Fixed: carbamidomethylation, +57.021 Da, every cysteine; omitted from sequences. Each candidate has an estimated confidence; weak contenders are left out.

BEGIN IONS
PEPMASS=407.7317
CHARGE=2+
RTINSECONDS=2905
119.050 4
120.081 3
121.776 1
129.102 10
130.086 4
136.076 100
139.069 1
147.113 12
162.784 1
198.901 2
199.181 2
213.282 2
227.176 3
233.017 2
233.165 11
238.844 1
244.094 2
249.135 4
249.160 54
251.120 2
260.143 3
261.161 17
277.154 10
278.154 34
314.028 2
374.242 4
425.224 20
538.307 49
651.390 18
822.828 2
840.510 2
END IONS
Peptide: YLLFMK
Confidence in the match: high
Formula: C41H63N7O8S
Mass error: +3.6 ppm
Share of listed intensity explained: 93%
Backbone bonds with an ion: 5 of 5
Protein: Clustered mitochondria protein homolog (CLUH, O75153)
Location: 617-622
Organism: Homo sapiens
Neutral mass: 813.449 Da
Order taken from the database: none
Identified fragments: 120.08 -> F immonium | 129.10 -> y1-H2O | 130.09 -> y1-NH3 | 136.08 -> Y immonium | 147.11 -> y1 | 199.18 -> int LL-CO | 227.18 -> int LL | 233.17 -> int LF-CO | 249.16 -> a2 | 260.14 -> y2-H2O | 261.16 -> int LF | 277.15 -> b2 | 278.15 -> y2 | 374.24 -> int LLF | 425.22 -> y3 | 538.31 -> y4 | 651.39 -> y5

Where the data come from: This sample is of Homo sapiens origin. Digest: trypsin. The experiment used HCD for fragmentation.